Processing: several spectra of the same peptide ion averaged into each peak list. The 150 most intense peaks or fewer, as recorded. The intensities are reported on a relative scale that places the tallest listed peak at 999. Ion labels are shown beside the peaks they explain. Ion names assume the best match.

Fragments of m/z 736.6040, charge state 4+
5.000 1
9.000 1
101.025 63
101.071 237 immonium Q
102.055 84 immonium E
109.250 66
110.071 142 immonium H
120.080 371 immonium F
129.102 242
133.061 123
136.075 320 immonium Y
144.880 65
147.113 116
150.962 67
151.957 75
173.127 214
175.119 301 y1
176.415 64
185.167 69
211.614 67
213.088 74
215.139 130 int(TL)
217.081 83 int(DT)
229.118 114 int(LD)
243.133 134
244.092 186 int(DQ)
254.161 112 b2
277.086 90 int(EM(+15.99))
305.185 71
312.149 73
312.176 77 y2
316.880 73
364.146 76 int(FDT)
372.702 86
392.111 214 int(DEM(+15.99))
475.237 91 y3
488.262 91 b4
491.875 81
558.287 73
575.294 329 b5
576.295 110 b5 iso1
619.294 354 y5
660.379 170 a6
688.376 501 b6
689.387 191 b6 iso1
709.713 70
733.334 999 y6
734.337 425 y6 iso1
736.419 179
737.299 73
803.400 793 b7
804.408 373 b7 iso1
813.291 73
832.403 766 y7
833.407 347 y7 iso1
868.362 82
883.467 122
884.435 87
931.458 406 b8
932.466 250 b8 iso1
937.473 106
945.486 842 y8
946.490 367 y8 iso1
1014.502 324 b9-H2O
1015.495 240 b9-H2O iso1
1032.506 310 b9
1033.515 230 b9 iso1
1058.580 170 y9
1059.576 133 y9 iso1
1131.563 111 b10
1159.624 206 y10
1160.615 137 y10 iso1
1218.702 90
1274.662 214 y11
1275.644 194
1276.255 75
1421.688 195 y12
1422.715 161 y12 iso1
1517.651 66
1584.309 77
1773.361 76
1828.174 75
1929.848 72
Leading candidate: RPFSSLDQTVDEM(+15.99)FDTLLVNGSYHR
Probability: 0.99
PTMs: oxidation on M13; Formula: C128H195N35O43S; Backbone bonds with an ion: 19 of 24; Order not fixed by the main ion series: R1-P2, F3-S4, D11-M13, G21-S22

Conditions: The sample is from Escherichia coli. For these spectra the fragmentation method was HCD.